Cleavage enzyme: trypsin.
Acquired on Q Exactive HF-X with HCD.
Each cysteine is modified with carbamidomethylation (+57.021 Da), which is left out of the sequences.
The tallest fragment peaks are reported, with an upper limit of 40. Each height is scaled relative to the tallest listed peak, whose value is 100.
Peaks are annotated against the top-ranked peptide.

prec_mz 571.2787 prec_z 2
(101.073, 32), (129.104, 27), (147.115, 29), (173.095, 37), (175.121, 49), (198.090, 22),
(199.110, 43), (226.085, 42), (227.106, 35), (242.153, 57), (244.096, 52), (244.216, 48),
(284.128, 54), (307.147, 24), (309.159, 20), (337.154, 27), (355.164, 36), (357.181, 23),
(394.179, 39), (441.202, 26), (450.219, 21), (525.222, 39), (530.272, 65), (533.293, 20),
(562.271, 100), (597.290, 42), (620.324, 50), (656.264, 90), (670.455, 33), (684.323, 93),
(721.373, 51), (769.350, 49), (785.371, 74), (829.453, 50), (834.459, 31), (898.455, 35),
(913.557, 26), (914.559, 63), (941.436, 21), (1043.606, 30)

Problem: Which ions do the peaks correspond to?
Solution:
175.121,y1+
450.219,y3+
597.290,y4+
684.323,y5+
785.371,y6+
898.455,y7+
244.096,b2+
357.181,b3+
533.293,y4-CH4SO+
620.324,y5-CH4SO+
721.373,y6-CH4SO+
834.459,y7-CH4SO+
226.085,b2-H2O+
441.202,b4-NH3+
101.073,a1+
562.271,precursor-H2O++

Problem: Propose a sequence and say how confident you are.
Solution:
1. QDLTSFM[Oxidation]QR, 99%
Likely also present: EATAIMMSCK, charge 2, m/z 571.26; its peaks: y1+ 147.115, y2+ 307.147, y3+ 394.179, y4+ 525.222, y5+ 656.264, y6+ 769.350, y8+ 941.436